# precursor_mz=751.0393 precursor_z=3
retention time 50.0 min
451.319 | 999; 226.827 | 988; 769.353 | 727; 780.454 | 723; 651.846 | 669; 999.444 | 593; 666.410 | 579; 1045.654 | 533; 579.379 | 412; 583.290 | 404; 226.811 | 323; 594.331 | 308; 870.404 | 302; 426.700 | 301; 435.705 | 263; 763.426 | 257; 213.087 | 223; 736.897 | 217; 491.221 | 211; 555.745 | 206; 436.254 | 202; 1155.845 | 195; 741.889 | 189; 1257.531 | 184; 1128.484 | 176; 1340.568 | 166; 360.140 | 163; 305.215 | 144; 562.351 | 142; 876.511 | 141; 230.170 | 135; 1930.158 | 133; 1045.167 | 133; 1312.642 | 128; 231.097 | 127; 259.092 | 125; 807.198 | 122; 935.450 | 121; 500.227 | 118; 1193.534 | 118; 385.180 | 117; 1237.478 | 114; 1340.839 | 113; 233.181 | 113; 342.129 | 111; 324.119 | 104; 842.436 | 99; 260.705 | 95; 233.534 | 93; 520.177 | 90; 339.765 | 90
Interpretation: (tmtpro)-MM(ox)GETEEETLNSQK(tmtpro) - 95%
Precursor mass error: -2.0 ppm; Share of listed intensity explained: 55%; Bonds covered: 11 of 13; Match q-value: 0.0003; Source protein: Chaperone protein HtpG (htpG, P61184); Residues: 212-225; Order not shown by the fragments: G3-E4, T9-L10
Assigned peaks: 213.087 [int. ET-H2O], 231.097 [int. ET], 259.092 [int. EE], 305.215 [cleaved tag], 342.129 [int. ETE-H2O], 360.140 [int. ETE], 436.254 [b1], 451.319 [y1], 562.351 [y2-NH3], 579.379 [y2], 583.290 [b2], 666.410 [y3], 741.889 [y10++], 763.426 [y4-NH3], 769.353 [b4], 780.454 [y4], 870.404 [b5], 876.511 [y5-NH3], 935.450 [b6-CH4SO], 999.444 [b6], 1128.484 [b7], 1193.534 [b8-CH4SO], 1257.531 [b8], 1340.568 [b9-H2O]

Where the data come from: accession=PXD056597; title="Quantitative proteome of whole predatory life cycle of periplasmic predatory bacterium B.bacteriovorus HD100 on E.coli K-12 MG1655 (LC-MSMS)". Organism of origin: Bdellovibrio bacteriovorus HD100. Sample details: strain: HD100 and K-12 MG1655; material: cell pellet; genotype: wild type; medium: Ca/HEPES buffer. Protein digestion was performed with trypsin. For these measurements the instrument was Orbitrap Fusion Lumos.